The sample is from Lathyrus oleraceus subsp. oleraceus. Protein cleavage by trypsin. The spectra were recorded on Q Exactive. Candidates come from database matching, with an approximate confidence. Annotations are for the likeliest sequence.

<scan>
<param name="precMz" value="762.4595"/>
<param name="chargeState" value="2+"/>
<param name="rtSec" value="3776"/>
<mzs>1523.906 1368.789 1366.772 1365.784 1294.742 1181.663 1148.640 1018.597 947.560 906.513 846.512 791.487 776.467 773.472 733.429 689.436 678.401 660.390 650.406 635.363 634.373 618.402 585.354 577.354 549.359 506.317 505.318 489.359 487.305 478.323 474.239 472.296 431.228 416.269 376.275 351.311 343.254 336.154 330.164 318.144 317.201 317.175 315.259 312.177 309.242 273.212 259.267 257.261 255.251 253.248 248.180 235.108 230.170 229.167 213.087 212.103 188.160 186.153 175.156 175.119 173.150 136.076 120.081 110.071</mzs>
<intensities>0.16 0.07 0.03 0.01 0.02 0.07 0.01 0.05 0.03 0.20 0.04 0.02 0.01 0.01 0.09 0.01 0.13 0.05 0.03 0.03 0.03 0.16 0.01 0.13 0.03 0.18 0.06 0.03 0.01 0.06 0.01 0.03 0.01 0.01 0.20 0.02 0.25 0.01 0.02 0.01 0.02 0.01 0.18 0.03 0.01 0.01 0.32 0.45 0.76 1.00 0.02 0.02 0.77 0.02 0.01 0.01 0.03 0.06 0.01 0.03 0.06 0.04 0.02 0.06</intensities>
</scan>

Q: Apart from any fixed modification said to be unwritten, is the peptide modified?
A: Yes - a TMT 6/10/11-plex tag on the N-terminus and a TMT 6/10/11-plex tag on K9.

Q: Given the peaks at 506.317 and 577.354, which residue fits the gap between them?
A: A residue mass of 71.037, that of alanine (A), matches the observed gap of 71.037.

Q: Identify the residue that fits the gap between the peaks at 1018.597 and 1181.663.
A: Observed 163.066, residue mass 163.063, matched to tyrosine (Y).

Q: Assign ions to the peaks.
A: 376.275 y1; 505.318 y2; 618.402 y3; 733.429 y4; 846.512 y5; 947.560 y6; 1018.597 y7; 1181.663 y8; 343.254 b1; 506.317 b2; 577.354 b3; 678.401 b4; 791.487 b5; 906.513 b6; 1148.640 b8; 487.305 y2-H2O; 660.390 b4-H2O; 773.472 b5-H2O; 315.259 a1; 478.323 a2; 549.359 a3; 650.406 a4; 1523.906 p; 318.144 int(YAT-H2O); 330.164 int(TID); 336.154 int(YAT); 136.076 immonium Y; 230.170 whole tag

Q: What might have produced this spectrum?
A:
1) (tmt)-LYATIDLEK(tmt): 0.99

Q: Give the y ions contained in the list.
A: y1, y2, y3, y4, y5, y6, y7 and y8.

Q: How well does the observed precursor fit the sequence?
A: The computed m/z is 762.4579; the error is therefore +2.1 ppm.

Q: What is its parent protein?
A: Phospholipase D (KIW84_058313, A0A9D4X3I6, Pisum sativum), residues 49 to 57; it is shared, with other genes numbering 1.